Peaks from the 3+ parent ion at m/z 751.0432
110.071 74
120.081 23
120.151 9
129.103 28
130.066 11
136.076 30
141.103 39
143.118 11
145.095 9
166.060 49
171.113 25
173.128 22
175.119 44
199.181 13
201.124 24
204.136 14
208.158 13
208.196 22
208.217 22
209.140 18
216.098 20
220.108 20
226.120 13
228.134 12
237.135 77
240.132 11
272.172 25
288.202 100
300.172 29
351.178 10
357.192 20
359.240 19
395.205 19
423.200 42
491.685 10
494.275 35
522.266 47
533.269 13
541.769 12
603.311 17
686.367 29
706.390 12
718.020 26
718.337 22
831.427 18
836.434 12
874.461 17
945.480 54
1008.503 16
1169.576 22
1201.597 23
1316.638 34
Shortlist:
1) VHNTAGELIFSHNLDEDIAR [99%]
Modifications: none
Molecular formula: C97H151N29O33
Calculated monoisotopic mass: 2250.1029 Da
Mass error: +2.2 ppm
Observed mass: 2250.108 Da
Stretches of unproven order: T4-G6, E7-I9, F10-S11, E16-D17, I18-A19
Annotation:
110.071 74 imm(H)
120.081 23 imm(F)
120.151 9 unknown
129.103 28 unknown
130.066 11 unknown
136.076 30 unknown
141.103 39 unknown
143.118 11 unknown
145.095 9 unknown
166.060 49 unknown
171.113 25 unknown
173.128 22 unknown
175.119 44 y1
199.181 13 unknown
201.124 24 unknown
204.136 14 unknown
208.158 13 unknown
208.196 22 unknown
208.217 22 unknown
209.140 18 a2
216.098 20 unknown
220.108 20 unknown
226.120 13 unknown
228.134 12 unknown
237.135 77 b2
240.132 11 unknown
272.172 25 unknown
288.202 100 unknown
300.172 29 unknown
351.178 10 b3
357.192 20 unknown
359.240 19 y3
395.205 19 unknown
423.200 42 unknown
491.685 10 unknown
494.275 35 unknown
522.266 47 unknown
533.269 13 b10-NH3^2
541.769 12 y9^2
603.311 17 y5
686.367 29 unknown
706.390 12 unknown
718.020 26 y19^3
718.337 22 y6
831.427 18 y7
836.434 12 y14^2
874.461 17 unknown
945.480 54 y8
1008.503 16 unknown
1169.576 22 b11
1201.597 23 unknown
1316.638 34 y11

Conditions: The proteins were cleaved with trypsin. Instrument and fragmentation method: Q Exactive, HCD.